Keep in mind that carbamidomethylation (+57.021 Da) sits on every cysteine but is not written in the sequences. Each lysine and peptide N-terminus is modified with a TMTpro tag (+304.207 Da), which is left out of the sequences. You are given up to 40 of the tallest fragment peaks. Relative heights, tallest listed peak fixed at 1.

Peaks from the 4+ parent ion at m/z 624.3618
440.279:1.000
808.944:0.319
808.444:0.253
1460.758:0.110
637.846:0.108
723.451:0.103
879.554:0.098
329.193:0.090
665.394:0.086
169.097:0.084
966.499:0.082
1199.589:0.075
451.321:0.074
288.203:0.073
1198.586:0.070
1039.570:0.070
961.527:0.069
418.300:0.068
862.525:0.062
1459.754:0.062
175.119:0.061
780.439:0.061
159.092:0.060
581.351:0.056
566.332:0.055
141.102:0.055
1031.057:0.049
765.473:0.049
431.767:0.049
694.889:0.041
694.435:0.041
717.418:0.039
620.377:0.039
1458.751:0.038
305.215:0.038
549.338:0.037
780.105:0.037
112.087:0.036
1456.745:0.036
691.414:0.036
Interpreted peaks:
mz,ion
175.119,y1 +R
329.193,y3 +PG
879.554,y8
440.279,y8 2+
418.300,b1 +I
549.338,b2 +M
620.377,b3 +A
691.414,b4 +A
637.846,b9 2+
808.444,b12 2+ +IID
581.351,y5-NH3
694.435,y6-NH3
765.473,y7-NH3
862.525,y8-NH3
431.767,y8-NH3 2+
141.102,int PA-CO
169.097,int PA
112.087,immonium R-NH3
305.215,intact tag
808.944,b12 2+ iso1
Possible peptides: {"IMAATNRPDIIDPAILRPGR": "90%"}
Mods: only the fixed ones
Monoisotopic mass: 2493.4174 Da
Precursor error: +0.3 ppm
Bonds covered: 8 of 19
Protein: Nuclear valosin-containing protein-like (NVL, O15381)
Position in protein: 720-739
Species: Homo sapiens
Termini: one end was not made by the enzyme

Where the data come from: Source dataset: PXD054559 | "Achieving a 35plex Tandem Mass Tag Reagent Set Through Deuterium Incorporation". Source species: Homo sapiens. Recorded for this sample: material: cells. The digestion used trypsin. Fragment ions were generated by HCD.